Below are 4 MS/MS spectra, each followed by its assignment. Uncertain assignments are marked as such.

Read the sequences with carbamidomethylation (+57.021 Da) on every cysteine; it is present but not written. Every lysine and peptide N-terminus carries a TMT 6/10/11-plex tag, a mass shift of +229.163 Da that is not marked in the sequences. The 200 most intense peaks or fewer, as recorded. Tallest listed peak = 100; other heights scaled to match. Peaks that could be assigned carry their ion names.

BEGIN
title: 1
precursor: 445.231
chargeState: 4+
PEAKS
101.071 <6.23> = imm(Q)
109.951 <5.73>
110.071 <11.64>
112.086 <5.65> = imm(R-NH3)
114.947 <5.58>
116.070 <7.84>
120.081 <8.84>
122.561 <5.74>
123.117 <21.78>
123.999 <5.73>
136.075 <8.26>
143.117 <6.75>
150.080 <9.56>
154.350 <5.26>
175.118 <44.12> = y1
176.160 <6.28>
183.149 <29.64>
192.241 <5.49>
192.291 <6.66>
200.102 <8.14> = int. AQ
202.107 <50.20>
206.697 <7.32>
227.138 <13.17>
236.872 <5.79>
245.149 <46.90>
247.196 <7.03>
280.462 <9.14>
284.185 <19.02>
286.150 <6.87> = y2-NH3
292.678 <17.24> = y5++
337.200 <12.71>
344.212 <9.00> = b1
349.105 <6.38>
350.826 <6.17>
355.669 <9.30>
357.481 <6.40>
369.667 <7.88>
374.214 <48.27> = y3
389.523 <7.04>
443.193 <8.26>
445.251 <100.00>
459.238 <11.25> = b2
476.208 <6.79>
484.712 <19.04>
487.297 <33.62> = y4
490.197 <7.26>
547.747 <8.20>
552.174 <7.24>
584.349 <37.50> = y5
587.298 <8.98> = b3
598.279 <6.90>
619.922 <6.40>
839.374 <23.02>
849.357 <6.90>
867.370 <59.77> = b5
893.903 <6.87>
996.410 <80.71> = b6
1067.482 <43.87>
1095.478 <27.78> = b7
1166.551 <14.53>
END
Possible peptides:
  NDQLEEVVPLAQR and a potassium ion in place of a proton (+37.956 Da), position not fixed by the fragments, probability 90%

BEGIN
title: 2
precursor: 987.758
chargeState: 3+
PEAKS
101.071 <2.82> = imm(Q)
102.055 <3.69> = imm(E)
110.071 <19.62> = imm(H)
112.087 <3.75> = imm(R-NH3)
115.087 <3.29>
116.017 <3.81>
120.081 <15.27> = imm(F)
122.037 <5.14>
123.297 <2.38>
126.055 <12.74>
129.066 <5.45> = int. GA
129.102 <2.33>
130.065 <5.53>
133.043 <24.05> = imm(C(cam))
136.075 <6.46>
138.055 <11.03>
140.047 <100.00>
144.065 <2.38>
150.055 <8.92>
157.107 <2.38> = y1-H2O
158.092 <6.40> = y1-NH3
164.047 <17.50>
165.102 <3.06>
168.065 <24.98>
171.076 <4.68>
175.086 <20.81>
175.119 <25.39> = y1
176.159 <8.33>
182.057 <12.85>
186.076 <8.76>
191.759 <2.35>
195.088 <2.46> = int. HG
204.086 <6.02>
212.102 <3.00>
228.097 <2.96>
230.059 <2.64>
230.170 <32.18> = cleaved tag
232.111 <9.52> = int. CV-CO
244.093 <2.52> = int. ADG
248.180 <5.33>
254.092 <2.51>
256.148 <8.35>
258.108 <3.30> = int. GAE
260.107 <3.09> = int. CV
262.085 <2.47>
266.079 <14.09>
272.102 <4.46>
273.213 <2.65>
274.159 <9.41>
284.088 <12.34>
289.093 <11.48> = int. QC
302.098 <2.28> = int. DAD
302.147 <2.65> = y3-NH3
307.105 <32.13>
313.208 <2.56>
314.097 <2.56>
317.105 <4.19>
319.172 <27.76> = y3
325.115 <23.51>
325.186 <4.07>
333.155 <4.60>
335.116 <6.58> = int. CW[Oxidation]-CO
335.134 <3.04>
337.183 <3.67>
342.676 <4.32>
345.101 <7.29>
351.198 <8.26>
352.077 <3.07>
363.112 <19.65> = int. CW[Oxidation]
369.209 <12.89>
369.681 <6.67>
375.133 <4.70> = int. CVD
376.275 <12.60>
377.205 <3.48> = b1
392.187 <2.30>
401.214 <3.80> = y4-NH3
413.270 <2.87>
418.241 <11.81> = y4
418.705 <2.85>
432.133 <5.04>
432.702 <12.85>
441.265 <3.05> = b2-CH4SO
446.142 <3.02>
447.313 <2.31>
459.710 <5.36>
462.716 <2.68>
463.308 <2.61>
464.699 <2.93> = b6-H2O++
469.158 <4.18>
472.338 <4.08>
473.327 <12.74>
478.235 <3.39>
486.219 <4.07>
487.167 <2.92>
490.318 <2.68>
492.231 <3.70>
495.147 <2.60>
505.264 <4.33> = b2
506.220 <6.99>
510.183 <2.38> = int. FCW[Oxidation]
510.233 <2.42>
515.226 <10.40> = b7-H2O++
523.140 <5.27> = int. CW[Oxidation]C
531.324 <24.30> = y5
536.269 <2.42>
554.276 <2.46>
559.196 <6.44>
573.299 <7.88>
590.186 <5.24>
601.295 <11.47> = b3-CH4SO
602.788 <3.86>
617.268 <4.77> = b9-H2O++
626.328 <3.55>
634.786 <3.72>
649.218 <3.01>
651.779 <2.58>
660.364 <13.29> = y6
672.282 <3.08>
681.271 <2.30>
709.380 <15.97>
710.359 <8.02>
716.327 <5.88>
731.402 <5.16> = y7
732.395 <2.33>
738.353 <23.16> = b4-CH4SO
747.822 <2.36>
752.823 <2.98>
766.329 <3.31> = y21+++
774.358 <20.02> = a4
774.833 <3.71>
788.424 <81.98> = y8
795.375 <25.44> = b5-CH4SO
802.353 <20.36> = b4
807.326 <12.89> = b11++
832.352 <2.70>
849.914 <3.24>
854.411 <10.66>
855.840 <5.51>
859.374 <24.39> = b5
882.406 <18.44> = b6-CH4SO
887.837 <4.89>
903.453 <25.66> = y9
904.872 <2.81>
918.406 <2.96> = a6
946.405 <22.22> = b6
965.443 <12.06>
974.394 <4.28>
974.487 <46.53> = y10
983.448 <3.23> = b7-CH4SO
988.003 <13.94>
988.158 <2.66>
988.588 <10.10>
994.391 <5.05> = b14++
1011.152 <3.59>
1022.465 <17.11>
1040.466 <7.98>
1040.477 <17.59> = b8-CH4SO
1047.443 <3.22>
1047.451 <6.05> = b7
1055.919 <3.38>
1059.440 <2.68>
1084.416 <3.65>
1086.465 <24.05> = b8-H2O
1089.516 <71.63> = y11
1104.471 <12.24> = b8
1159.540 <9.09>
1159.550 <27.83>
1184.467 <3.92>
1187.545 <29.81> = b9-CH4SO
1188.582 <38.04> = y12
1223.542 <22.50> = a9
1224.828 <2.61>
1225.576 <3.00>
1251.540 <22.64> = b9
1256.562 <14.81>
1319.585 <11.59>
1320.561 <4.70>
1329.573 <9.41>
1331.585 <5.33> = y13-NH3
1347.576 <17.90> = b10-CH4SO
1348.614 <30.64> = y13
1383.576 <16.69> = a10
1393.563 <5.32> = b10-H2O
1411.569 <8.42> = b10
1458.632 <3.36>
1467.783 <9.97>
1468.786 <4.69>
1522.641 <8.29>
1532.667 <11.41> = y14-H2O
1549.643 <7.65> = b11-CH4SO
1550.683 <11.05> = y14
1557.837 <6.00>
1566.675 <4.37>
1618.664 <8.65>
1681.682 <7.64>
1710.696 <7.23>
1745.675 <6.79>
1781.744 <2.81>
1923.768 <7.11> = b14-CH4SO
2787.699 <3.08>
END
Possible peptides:
  M[Oxidation]QCHGSTGFCW[Oxidation]CVDADGAELVGSR, probability 75%
  MQCH[Oxidation]GSTGFCW[Oxidation]CVDADGAELVGSR, probability 15%
The fragments leave the site open.

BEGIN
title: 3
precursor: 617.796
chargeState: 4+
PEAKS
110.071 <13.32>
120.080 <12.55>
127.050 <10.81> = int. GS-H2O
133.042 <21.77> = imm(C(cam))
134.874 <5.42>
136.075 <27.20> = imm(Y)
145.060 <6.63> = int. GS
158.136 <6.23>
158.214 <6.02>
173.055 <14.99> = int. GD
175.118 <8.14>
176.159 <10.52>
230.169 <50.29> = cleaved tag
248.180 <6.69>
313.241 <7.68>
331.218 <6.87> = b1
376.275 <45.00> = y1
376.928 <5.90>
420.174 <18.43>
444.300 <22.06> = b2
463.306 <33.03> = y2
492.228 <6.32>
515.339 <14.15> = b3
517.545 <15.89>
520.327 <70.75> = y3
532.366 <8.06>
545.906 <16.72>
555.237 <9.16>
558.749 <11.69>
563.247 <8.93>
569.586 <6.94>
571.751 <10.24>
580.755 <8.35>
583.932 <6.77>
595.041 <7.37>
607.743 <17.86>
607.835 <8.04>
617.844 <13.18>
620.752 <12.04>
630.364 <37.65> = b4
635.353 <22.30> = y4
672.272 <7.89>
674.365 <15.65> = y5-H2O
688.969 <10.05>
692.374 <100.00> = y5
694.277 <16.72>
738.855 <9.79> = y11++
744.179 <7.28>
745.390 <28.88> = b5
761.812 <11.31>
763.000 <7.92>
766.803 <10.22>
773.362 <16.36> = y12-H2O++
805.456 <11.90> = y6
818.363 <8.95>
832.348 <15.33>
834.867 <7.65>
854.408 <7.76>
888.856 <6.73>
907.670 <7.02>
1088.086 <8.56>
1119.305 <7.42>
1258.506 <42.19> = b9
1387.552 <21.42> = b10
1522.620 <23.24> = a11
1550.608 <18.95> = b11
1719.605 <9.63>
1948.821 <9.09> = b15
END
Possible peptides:
  TLADDCSLDEYLIGDGSK, carrying a calcium ion in place of two protons (+37.947 Da) at an undetermined site, probability 90%

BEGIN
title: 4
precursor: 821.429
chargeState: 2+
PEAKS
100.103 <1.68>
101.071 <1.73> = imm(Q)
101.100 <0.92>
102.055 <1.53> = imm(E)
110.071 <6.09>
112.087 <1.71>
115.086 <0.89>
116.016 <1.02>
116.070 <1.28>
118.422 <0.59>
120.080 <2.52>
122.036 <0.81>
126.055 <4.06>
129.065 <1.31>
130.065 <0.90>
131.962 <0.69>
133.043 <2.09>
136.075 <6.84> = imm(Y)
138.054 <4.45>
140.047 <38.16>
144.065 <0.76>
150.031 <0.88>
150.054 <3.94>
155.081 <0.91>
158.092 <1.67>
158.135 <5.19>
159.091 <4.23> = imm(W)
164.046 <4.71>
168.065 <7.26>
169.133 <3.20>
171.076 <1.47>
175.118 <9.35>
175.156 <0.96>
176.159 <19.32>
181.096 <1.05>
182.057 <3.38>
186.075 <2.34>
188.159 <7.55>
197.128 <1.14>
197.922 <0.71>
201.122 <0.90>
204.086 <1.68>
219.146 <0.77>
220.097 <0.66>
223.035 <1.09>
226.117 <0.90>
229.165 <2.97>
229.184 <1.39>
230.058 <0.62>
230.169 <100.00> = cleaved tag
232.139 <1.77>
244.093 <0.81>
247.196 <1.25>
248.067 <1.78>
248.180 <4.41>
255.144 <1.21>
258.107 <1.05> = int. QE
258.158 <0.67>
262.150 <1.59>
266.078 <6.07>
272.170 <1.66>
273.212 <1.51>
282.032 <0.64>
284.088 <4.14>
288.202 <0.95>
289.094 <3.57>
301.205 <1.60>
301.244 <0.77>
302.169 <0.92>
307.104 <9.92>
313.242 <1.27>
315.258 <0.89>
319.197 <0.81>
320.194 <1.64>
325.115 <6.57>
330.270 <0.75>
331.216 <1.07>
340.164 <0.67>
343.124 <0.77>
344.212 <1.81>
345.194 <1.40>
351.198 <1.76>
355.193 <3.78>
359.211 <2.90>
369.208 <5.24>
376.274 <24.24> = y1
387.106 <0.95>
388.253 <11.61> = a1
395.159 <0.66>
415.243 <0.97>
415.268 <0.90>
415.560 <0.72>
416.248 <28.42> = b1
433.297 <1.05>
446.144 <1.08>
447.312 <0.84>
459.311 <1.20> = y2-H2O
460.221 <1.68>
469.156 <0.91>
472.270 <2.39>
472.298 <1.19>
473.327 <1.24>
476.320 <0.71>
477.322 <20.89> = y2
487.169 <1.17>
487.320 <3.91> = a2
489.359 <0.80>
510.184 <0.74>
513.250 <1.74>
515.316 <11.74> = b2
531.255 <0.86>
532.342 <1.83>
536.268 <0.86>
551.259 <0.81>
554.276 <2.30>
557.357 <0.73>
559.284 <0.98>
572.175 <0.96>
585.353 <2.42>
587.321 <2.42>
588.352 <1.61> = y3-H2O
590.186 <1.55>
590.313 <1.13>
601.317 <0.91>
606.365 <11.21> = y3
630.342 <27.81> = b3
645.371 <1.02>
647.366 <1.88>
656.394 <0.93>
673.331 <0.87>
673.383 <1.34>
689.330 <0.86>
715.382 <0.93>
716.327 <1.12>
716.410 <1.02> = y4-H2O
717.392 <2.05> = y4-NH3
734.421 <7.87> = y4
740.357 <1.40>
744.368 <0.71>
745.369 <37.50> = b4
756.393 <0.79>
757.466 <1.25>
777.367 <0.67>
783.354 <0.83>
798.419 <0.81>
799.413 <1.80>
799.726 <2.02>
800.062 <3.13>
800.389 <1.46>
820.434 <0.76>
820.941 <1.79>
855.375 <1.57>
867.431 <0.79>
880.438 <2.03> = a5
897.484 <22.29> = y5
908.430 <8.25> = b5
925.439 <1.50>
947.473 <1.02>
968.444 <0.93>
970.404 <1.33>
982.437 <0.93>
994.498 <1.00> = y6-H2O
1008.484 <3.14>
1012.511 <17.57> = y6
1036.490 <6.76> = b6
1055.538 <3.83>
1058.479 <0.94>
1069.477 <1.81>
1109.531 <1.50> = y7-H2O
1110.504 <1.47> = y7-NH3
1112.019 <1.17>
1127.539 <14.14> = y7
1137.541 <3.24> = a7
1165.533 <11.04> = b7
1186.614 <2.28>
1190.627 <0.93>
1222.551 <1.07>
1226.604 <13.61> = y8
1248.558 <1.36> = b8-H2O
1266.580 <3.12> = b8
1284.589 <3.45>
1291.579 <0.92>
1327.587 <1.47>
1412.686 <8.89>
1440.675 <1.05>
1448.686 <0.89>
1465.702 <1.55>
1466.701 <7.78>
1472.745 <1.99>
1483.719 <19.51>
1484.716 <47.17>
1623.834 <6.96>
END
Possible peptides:
  WVDN[Deamidated]YQETK, probability 99%
Calculated mass: 1640.8452 Da

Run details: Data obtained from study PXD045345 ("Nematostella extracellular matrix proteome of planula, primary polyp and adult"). The sample was obtained from Nematostella vectensis. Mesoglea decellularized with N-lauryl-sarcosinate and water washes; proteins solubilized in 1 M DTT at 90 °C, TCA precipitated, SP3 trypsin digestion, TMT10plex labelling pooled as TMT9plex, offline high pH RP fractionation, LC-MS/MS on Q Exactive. For digestion, trypsin was used. Measured on Q Exactive.